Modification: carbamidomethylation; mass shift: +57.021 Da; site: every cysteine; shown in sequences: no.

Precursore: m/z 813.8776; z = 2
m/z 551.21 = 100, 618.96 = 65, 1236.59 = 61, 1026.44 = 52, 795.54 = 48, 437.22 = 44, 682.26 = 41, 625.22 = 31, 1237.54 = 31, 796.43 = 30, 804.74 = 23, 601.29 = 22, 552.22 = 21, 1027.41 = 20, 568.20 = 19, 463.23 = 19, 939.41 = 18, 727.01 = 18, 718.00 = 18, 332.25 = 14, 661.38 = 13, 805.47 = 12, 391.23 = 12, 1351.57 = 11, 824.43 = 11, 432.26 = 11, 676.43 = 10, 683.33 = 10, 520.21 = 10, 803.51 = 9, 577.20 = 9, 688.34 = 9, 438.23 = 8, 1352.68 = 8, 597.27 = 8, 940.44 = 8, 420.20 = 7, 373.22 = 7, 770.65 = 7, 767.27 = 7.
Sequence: SSTDPISDYTQGVEK
P(correct): 99%
PTMs: none; Elemental formula: C68H107N17O29; Calculated monoisotopic mass: 1625.7421 Da; Mass error: -0.9 ppm; Bond coverage: 9 of 14; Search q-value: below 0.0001; Neutral mass: 1625.741 Da
Interpreted peaks: y11++ (618.96), y11 (1236.59), y9 (1026.44), y11 M+1 (1237.54), parent-H2O++ (804.74), b6 (601.29), y9 M+1 (1027.41), y8 (939.41), y13++ (727.01), y13-H2O++ (718.00), y6 (661.38), b4 (391.23), y12 or b13 (1351.57), y7 (824.43), y4 (432.26), y12++ (676.43), b7 (688.34), y8 M+1 (940.44), b4-H2O (373.22), y14++ (770.65)

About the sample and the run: Sample species: Magallana gigas. Sample conditions: material: gill mitochondria; extract: phosphoprotein-enriched mitochondrial proteins. Enzymatic digestion was performed using trypsin. MS2 resolution: low (0.5 m/z tolerance).